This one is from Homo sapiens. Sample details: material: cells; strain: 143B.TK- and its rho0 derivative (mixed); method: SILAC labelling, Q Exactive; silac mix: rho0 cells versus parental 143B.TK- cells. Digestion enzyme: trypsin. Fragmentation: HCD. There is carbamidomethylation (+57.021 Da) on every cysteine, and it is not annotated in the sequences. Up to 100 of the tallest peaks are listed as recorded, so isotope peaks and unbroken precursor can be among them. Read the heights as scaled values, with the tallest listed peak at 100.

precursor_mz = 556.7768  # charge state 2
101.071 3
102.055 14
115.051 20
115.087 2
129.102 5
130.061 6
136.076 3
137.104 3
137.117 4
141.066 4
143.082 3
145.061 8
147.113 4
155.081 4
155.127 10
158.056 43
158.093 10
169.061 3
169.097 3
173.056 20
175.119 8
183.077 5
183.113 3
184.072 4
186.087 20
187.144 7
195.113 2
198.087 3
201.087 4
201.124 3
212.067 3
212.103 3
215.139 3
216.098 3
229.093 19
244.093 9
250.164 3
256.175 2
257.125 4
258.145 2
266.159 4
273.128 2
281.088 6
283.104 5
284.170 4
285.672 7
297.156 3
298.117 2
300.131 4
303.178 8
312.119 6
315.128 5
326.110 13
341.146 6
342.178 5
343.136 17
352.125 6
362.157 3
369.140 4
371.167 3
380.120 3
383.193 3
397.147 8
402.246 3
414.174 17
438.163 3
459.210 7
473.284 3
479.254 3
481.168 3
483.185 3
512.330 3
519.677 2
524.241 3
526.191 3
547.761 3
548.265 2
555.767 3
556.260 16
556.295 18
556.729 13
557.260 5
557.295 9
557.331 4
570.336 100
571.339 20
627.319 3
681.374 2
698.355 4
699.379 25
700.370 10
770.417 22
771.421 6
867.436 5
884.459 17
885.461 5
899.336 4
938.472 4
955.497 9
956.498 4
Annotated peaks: 175.119 [y1] | 303.178 [y2] | 402.246 [y3] | 473.284 [y4] | 570.336 [y5] | 285.672 [y5++] | 699.379 [y6] | 770.417 [y7] | 884.459 [y8] | 955.497 [y9] | 158.056 [b1] | 229.093 [b2] | 343.136 [b3] | 414.174 [b4] | 158.093 [y1-NH3] | 681.374 [y6-H2O] | 867.436 [y8-NH3] | 938.472 [y9-NH3] | 212.067 [b2-NH3] | 326.110 [b3-NH3] | 397.147 [b4-NH3] | 526.191 [b5-NH3] | 130.061 [a1] | 169.097 [internal PA] | 183.077 [internal AE-H2O] | 186.087 [internal AN] | 201.087 [internal AE] | 257.125 [internal ANA] | 315.128 [internal NAE] | 101.071 [imm. Q] | 102.055 [imm. E] | 571.339 [y5 iso1] | 771.421 [y7 iso1] | 885.461 [y8 iso1] | 956.498 [y9 iso1]
Putative IDs:
1. [+43.0058]-NANAEPAVQR (0.99)
Formula: C44H73N17O17; Precursor error: +1.8 ppm; Backbone bonds with an ion: 9 of 9; Source protein: CD99 antigen (CD99, P14209)